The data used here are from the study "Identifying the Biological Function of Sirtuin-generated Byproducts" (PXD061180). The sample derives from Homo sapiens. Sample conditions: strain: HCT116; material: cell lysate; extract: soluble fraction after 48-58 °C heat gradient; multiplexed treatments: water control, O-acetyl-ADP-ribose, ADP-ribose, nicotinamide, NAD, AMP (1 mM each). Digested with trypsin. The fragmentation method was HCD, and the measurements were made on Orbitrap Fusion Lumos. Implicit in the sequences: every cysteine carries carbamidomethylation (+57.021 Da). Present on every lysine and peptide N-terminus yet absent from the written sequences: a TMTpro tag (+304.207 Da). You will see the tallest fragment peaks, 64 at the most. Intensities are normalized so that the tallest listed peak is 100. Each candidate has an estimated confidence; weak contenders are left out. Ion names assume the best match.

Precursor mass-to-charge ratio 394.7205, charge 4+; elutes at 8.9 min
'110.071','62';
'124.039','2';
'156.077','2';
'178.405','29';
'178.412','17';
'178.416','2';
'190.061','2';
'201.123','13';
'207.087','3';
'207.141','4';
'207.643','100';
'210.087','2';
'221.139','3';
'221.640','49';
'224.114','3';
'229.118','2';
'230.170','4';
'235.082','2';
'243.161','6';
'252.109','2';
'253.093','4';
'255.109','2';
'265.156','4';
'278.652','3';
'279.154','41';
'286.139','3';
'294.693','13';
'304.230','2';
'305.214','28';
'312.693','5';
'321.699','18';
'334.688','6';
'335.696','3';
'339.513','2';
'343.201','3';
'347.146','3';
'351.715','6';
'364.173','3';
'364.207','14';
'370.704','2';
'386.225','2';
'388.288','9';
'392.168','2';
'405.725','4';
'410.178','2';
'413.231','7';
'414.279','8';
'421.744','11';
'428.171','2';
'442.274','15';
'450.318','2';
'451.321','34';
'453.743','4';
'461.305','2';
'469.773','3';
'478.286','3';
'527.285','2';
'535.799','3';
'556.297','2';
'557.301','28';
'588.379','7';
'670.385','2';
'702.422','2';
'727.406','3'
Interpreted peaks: y1 at 451.321; y2 at 588.379; y2++ at 294.693; y3 at 702.422; y3++ at 351.715; y5++ at 453.743; b1 at 442.274; b1++ at 221.640; b2 at 557.301; b2++ at 279.154; b3 at 670.385; b3++ at 335.696; b4 at 727.406; b4++ at 364.207; y3-NH3++ at 343.201; y5-CH4SO++ at 421.744; a1 at 414.279; internal DI-CO at 201.123; internal NH-CO at 224.114; internal DI at 229.118; internal NH at 252.109; internal DIG at 286.139; imm H at 110.071; whole tag at 305.214
Call: HDIGM(+15.99)NHK - 99%
Elemental formula: C55[13C]14H112N16[15N]4O19S
Bond coverage: 7 of 7
Source protein: Protein NDRG1 (NDRG1, Q92597)
Species: Homo sapiens